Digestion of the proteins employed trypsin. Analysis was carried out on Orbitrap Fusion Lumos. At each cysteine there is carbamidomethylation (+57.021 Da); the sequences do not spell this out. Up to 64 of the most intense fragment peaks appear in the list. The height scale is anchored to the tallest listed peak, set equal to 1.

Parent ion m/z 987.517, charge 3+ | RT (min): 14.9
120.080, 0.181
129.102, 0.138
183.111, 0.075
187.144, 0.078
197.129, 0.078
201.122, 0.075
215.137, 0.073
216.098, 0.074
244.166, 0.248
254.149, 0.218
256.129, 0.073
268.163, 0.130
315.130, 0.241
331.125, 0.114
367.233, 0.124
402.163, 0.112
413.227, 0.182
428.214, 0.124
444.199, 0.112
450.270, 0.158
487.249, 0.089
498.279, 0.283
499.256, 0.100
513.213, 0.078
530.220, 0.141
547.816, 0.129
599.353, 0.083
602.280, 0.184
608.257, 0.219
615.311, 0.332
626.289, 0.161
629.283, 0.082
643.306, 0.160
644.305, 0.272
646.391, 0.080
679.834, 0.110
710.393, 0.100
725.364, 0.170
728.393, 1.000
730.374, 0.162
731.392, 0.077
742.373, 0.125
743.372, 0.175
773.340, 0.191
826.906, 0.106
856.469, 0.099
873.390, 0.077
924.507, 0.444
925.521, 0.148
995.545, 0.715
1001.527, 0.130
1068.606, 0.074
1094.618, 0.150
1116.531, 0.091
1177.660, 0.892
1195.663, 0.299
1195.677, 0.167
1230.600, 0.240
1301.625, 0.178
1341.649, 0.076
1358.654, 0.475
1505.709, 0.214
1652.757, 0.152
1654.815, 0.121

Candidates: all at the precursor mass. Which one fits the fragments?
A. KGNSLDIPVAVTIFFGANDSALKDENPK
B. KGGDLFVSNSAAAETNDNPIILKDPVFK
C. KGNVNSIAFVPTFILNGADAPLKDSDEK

KGNSLDIPVAVTIFFGANDSALKDENPK, candidate A. Matching b and y ions: 20 for A, 1 for B and 0 for C.

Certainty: 99%
Fragment ions:
244.17 y2 +PK
487.25 y4 +EN
602.28 y5 +D
730.37 y6 +K
1001.53 y9 +SAL
1230.60 y11 +ND
1301.63 y12 +A
1358.65 y13 +G
679.83 y13++
1505.71 y14 +F
826.91 y15++ +F
615.31 b6
728.39 b7 +I
413.23 b8++ +P
924.51 b9 +V
995.55 b10 +A
498.28 b10++
1094.62 b11 +V
547.82 b11++
1195.66 b12 +T
129.10 y1-H2O
1341.65 y13-NH3
710.39 b7-H2O
1177.66 b12-H2O
183.11 internal SL-H2O
187.14 internal TI-CO
197.13 internal PV
201.12 internal SL
215.14 internal TI
268.16 internal PVA
367.23 internal PVAV
120.08 imm. F